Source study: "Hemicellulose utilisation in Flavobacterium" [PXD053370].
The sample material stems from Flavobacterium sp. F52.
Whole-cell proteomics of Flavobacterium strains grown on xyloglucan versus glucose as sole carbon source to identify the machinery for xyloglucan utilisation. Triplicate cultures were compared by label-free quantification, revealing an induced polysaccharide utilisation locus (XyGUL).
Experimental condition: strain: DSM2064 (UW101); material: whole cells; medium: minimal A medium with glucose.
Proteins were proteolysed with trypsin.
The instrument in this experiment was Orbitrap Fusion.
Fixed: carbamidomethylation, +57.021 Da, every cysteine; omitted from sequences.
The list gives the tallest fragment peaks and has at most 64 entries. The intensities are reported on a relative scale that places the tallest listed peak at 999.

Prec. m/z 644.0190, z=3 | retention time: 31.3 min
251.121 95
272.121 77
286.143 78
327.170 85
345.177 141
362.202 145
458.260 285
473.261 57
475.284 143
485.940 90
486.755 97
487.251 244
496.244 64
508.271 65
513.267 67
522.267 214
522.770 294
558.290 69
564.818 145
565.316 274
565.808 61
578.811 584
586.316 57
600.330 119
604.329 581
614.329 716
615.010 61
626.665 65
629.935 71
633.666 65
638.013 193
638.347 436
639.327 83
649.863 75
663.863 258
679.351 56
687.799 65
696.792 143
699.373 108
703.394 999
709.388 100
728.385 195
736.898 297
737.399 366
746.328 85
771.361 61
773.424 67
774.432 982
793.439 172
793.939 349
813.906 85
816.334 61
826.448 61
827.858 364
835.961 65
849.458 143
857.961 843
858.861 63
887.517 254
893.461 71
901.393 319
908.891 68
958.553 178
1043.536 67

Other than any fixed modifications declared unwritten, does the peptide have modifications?
Nope.

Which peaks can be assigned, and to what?
362.202 is y(3) | 475.284 is y(4) | 604.329 is y(5) | 703.394 is y(6) | 774.432 is y(7) | 887.517 is y(8) | 958.553 is y(9) | 736.898 is y(14)²⁺ | 793.439 is y(15)²⁺ | 857.961 is y(16)²⁺ | 615.010 is y(17)³⁺ | 345.177 is b(3) | 458.260 is b(4) | 486.755 is b(9)²⁺ | 1043.536 is b(10) | 522.267 is b(10)²⁺ | 578.811 is b(11)²⁺ | 614.329 is b(12)²⁺ | 663.863 is b(13)²⁺ | 728.385 is b(14)²⁺ | 586.316 is y(5)-H2O | 513.267 is b(10)-H2O²⁺ | 826.448 is b(16)-H2O²⁺ | 638.013 is parent-H2O³⁺ | 638.347 is parent-NH3³⁺ | 272.121 is internal-AEA | 737.399 is y(14)²⁺ M+1

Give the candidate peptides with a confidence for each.
SKELGEKAEALAVELTNK, 99%